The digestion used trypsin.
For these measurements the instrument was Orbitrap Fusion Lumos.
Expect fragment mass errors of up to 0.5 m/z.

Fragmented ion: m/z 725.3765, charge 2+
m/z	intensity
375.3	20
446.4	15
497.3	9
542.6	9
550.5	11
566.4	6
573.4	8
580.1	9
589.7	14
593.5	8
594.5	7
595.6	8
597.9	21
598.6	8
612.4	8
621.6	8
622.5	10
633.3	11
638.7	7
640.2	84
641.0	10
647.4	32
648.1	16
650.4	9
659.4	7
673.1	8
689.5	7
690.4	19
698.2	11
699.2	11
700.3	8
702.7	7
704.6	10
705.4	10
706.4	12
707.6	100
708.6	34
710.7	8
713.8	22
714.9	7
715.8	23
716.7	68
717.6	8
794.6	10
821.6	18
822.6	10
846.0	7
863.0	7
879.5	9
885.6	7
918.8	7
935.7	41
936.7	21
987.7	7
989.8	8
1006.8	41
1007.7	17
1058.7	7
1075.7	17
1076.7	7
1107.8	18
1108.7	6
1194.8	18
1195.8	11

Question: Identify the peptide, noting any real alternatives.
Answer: {"GVVSTANNGGFASIR": 0.99}

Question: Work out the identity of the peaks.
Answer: 375.3 y3; 446.4 y4; 593.5 y5; 650.4 y6; 707.6 y7; 821.6 y8; 935.7 y9; 1006.8 y10; 1107.8 y11; 1194.8 y12; 597.9 y12++; 647.4 y13++; 1075.7 b12; 689.5 y7-H2O; 918.8 y9-NH3; 989.8 y10-NH3; 987.7 b11-NH3; 1058.7 b12-NH3; 716.7 prec-H2O++; 708.6 y7 isotope; 822.6 y8 isotope; 936.7 y9 isotope; 1007.7 y10 isotope; 1076.7 b12 isotope; 1108.7 y11 isotope; 1195.8 y12 isotope

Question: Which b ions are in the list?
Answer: b12.

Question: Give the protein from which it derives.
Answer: NAD(P)-binding domain-containing protein (SELMODRAFT_175261, D8RXV5), residues 285 to 299; number of other genes with the same peptide: 1.

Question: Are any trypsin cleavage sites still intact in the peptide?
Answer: No missed cleavages.

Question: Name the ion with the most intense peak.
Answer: Ion: y7. m/z: 707.6. Corresponds to the last 7 residues (GGFASIR), charge 1+.